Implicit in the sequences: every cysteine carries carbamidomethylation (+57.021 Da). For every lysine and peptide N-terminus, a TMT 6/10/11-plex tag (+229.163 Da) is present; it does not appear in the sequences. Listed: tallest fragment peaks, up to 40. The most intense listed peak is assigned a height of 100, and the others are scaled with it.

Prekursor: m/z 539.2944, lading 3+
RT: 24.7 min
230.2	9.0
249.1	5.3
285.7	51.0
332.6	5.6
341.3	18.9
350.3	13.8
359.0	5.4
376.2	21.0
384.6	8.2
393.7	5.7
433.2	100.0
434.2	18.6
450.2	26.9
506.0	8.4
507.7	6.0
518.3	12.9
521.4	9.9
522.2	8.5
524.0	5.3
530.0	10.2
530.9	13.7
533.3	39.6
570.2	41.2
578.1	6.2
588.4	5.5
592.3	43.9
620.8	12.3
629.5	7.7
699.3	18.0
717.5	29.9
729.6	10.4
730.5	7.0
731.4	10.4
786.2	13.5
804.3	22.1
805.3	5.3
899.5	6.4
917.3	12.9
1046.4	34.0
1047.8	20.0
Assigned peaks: y1+ +K at 376.2 | y2+ +G at 433.2 | y3+ +H at 570.2 | y3++ at 285.7 | y4+ +E at 699.3 | y4++ at 350.3 | y6+ +SI at 899.5 | y9++ +QTE at 629.5 | b3+ +EQT at 588.4 | b5+ +ES at 804.3 | b6+ +I at 917.3 | b7+ +E at 1046.4 | b7++ at 524.0 | b8++ +H at 592.3 | b9++ +G at 620.8 | b5-H2O+ at 786.2 | b5-H2O++ at 393.7 | y6++ or b6-H2O++ at 450.2 | precursor-H2O+++ at 533.3 | y2+ isotope at 434.2 | b5+ isotope at 805.3
Peptide call: EQTESIEHGK
Estimated probability: 99%
Calculated monoisotopic mass: 1614.8619 Da
Matched intensity: 71%
Backbone bonds with an ion: 8 of 9
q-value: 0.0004
From protein: Protein piccolo (Pclo, Q9QYX7)
Order not fixed by the main ion series: Q2-T3

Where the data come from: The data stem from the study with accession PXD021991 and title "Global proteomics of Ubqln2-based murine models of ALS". Organisms in this study: Homo sapiens and Mus musculus. Sample details: material: hippocampus; tmt channels: Ubqln2 knockout and wild type littermates mixed; method: TMT10-plex SPS-MS3, Orbitrap Fusion; fraction: 5. The digestion used trypsin. Precursor fragmentation: CID. MS2 resolution: low (0.5 m/z tolerance).